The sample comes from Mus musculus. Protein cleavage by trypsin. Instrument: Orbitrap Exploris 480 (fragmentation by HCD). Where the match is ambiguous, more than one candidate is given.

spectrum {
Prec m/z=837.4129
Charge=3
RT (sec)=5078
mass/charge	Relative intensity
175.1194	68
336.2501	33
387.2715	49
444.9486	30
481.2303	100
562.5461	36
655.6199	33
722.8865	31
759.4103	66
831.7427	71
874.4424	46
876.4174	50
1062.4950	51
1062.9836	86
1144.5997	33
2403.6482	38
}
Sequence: REFQREDIALSYQDAEGDLVR
Confidence: 0.90
Formula: C107H168N32O38
Precursor mass error: -1.1 ppm
Share of listed intensity explained: 61%
Bond coverage: 5 of 20
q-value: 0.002
Protein match: Neutrophil cytosol factor 4 (Ncf4, P97369)
Residues: 276-296
Protein's organism: Mus musculus
Residues the ladder does not order: R1-D7, I8-Q13, A15-D18, L19-V20
Fragment matches:
175.1194,y1
387.2715,y3
481.2303,b7²⁺
759.4103,y7
831.7427,parent-NH3³⁺
874.4424,y8
876.4174,b14²⁺
1062.4950,b18²⁺